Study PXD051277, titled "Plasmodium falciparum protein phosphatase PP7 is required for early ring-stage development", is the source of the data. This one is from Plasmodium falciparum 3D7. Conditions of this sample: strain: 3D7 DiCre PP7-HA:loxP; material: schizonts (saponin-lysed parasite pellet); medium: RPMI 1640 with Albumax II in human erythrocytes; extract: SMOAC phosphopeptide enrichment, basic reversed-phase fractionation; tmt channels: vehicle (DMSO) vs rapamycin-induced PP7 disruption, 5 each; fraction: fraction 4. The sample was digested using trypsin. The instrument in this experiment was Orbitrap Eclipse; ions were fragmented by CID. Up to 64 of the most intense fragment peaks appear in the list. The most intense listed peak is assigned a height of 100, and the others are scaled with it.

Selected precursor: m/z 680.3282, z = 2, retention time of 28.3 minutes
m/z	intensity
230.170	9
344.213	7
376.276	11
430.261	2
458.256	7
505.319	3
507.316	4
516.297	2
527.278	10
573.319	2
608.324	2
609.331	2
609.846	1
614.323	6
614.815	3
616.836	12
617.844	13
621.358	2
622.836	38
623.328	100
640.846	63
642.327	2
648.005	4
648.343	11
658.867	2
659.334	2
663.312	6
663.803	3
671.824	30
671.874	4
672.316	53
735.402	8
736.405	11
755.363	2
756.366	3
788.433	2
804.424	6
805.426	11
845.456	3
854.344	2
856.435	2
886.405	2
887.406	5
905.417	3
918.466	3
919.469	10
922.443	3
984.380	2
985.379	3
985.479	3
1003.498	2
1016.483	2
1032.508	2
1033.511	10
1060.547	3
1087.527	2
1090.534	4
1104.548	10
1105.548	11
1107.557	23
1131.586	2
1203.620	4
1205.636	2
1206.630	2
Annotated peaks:
376.276: y1
507.316: y2
621.358: y3
735.402: y4
344.213: b1
458.256: b2
984.380: b6
804.424: y5-98
918.466: y6-98
527.278: b3-98
755.363: b5-98
886.405: b6-98
430.261: a2
230.170: whole tag
Interpretation: [TMT6plex]-NNS[Phospho]NNMK[TMT6plex]
Match probability: 99%
Chemical formula: C46[13C]8H93N14[15N]2O20PS | Error: -0.1 ppm | Matched intensity: 13% | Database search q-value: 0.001 | Residues the ladder does not order: none